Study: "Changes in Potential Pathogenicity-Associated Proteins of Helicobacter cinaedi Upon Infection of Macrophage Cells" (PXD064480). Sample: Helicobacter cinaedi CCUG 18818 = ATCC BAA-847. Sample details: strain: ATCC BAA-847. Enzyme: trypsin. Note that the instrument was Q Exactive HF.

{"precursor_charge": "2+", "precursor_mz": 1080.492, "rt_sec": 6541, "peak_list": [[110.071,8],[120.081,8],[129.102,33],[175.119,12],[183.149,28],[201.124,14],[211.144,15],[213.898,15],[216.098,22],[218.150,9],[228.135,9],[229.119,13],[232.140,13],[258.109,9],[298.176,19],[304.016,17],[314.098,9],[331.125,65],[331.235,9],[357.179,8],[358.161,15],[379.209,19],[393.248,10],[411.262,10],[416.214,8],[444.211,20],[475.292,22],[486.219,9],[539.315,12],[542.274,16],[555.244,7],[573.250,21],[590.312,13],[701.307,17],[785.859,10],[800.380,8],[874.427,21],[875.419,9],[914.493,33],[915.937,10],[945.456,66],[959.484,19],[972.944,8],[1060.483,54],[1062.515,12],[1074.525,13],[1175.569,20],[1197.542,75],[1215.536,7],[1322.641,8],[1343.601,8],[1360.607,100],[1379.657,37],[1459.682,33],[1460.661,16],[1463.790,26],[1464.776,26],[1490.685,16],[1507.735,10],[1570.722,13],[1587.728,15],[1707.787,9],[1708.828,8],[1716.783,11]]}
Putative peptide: SQDLEQVYHDAGQFYFGR
Conf.: 99%
Lower-ranked matches: nothing close
Calculated mass: 2158.9708 Da
Share of listed intensity explained: 61%
Bonds covered: 15 of 17
Neutral mass: 2158.969 Da
Peak assignments:
immonium H: 110.071
immonium F: 120.081
y1+: 175.119
int DL-CO: 201.124
b2+: 216.098
int QV: 228.135
int DL: 229.119
y2+: 232.140
int EQ: 258.109
b3-NH3+: 314.098
b3+: 331.125
int QDL: 357.179
int DLE: 358.161
y3+: 379.209
a4+: 416.214
b4+: 444.211
int QDLE: 486.219
y4+: 542.274
b5-H2O+: 555.244
b5+: 573.250
b6+: 701.307
y13-NH3++: 785.859
b7+: 800.380
y7+: 874.427
y8+: 945.456
y16++: 972.944
y9+: 1060.483
y10+: 1197.542
b10+: 1215.536
b12+: 1343.601
y11+: 1360.607
y12+: 1459.682
y13-NH3+: 1570.722
y13+: 1587.728
y14+: 1716.783